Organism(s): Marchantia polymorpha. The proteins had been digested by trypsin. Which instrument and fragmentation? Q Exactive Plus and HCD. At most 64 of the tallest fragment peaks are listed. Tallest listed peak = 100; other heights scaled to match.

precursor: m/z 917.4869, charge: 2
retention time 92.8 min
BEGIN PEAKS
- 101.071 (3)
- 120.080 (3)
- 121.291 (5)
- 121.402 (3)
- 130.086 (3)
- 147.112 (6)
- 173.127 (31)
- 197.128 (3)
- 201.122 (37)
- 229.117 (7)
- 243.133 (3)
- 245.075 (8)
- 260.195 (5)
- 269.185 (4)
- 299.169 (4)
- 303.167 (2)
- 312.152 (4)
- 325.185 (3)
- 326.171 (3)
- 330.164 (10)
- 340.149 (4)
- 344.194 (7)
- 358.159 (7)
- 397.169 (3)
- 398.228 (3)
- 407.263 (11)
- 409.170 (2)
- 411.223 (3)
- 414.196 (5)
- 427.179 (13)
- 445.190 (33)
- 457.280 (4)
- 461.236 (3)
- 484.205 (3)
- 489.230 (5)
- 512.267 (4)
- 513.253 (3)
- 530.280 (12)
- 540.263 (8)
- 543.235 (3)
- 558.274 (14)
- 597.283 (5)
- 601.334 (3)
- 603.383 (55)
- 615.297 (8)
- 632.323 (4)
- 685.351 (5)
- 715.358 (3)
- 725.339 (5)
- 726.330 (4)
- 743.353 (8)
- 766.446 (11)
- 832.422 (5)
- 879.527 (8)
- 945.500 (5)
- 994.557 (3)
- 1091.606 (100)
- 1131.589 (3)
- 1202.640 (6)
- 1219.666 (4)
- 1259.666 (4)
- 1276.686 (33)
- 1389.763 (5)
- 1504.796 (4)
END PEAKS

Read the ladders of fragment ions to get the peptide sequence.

At charge 2+, a precursor m/z of 917.4869 gives a neutral mass of 1832.959 Da.

Series: y; read from: C-terminus; start: water plus a proton (19.018):
y1 147.112: +128.094 = K
y2 260.195: +113.083 = L/I
y3 407.263: +147.068 = F
y5 603.383: +196.120 = a gap, perhaps P + V
y6 766.446: +163.063 = Y
y7 879.527: +113.081 = L/I
y8 994.557: +115.030 = D
y9 1091.606: +97.049 = P
y10 1219.666: +128.060 = Q
y11 1276.686: +57.020 = G
y12 1389.763: +113.077 = L/I
y13 1504.796: +115.033 = D
From the end of the y ladder to the whole peptide (MH+): 329.17 = residues left unassigned

b ions in order from the N-terminus, measured from a proton (1.007):
b2 201.122: +200.115 = a gap, perhaps L/I + S, or T + V
b3 330.164: +129.042 = E
b4 445.190: +115.026 = D
b5 558.274: +113.084 = L/I
b6 615.297: +57.023 = G
b7 743.353: +128.056 = Q

Reading, N- to C-terminus: (200.115 Da)EDLGQPDLY(196.120 Da)FLK (unresolved stretches are given as masses). L = Leu or Ile.

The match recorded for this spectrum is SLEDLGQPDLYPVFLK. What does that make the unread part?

200.115 = SL (calculated 200.116)
196.120 = PV (calculated 196.121)
The peptide's calculated mass is 1832.956 Da.

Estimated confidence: near certain
Fragment assignments: y1 at 147.11; y2 at 260.20; y3 at 407.26; y5 at 603.38; y6 at 766.45; y7 at 879.53; y8 at 994.56; y9 at 1091.61; y10 at 1219.67; y11 at 1276.69; y12 at 1389.76; y13 at 1504.80; b2 at 201.12; b3 at 330.16; b4 at 445.19; b5 at 558.27; b6 at 615.30; b7 at 743.35; y1-NH3 at 130.09; y10-NH3 at 1202.64; y10-H2O^2 at 601.33; y11-NH3 at 1259.67; b3-H2O at 312.15; b4-H2O at 427.18; b5-H2O at 540.26; b6-H2O at 597.28; b7-H2O at 725.34; b7-NH3 at 726.33; a2 at 173.13; a5 at 530.28; a7 at 715.36; PV internal at 197.13; DL internal at 229.12; LE internal at 243.13; ED internal at 245.08; LGQ internal at 299.17; PDL internal at 326.17; LED-H2O internal at 340.15; PVF internal at 344.19; LED internal at 358.16; DLGQ internal at 414.20; PVFL internal at 457.28; PDLY internal at 489.23; PDLYPV internal at 685.35; Imm-Q at 101.07; Imm-F at 120.08